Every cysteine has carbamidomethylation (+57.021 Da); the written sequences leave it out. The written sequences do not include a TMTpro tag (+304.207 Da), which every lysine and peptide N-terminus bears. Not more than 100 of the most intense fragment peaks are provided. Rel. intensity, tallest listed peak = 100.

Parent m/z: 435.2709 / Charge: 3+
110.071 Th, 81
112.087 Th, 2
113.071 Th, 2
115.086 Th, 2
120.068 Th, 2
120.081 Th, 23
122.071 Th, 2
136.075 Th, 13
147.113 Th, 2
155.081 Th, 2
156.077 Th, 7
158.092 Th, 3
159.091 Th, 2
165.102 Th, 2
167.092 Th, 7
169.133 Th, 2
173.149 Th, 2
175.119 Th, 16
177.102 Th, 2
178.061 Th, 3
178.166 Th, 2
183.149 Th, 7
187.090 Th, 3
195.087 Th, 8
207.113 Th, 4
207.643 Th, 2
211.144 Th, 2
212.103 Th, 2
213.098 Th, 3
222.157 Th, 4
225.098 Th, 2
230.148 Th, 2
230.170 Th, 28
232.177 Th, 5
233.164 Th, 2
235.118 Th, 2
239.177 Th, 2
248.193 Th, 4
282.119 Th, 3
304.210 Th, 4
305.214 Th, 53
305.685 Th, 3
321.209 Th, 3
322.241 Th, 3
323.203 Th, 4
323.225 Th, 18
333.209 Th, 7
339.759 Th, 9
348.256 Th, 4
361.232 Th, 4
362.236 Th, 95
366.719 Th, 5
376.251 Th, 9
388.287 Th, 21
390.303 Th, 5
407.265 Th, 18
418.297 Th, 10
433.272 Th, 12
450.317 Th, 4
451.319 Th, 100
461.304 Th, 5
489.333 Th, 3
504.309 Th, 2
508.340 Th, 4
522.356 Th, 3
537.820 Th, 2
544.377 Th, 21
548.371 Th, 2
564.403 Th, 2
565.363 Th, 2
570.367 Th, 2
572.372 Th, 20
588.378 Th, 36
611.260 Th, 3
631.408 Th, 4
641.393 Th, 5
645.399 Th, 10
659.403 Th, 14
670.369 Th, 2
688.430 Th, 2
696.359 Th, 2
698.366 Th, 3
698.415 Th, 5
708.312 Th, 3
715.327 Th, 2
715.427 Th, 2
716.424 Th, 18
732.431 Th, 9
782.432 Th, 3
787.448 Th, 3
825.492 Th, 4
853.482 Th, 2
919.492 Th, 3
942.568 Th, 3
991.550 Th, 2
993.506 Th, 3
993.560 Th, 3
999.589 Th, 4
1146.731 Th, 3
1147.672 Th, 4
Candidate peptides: {"GPLSGHK": 0.99}
Formula: C46[13C]14H100N12[15N]4O15; Theoretical neutral mass: 1302.7905 Da; Mass error: +0.3 ppm; Bond coverage: 5 of 6; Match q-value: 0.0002; Organism: Mus musculus; Observed mass: 1302.791 Da; Residues the ladder does not order: P2-L3
Marked peaks: 451.319 y1 | 362.236 b1 | 110.071 Imm-H | 305.214 whole tag | 588.378 y2 | 544.377 a3 | 572.372 b3 | 716.424 b5 | 659.403 b4 | 645.399 y3 | 732.431 y4 | 195.087 internal GH | 167.092 internal GH-CO | 183.149 internal PL-CO | 698.415 b5-H2O | 641.393 b4-H2O | 366.719 y4++ | 631.408 a4 | 825.492 a6 | 323.203 y3++ | 942.568 y6 | 282.119 internal SGH | 688.430 a5 | 211.144 internal PL | 570.367 y2-H2O | 853.482 b6

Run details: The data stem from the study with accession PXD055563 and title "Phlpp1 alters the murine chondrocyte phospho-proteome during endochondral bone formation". Sample species: Mus musculus. The sample: material: chondrocytes; extract: total protein (unenriched); fraction: 02. Proteins were cut into peptides with trypsin. For these measurements the instrument was Orbitrap Fusion Lumos.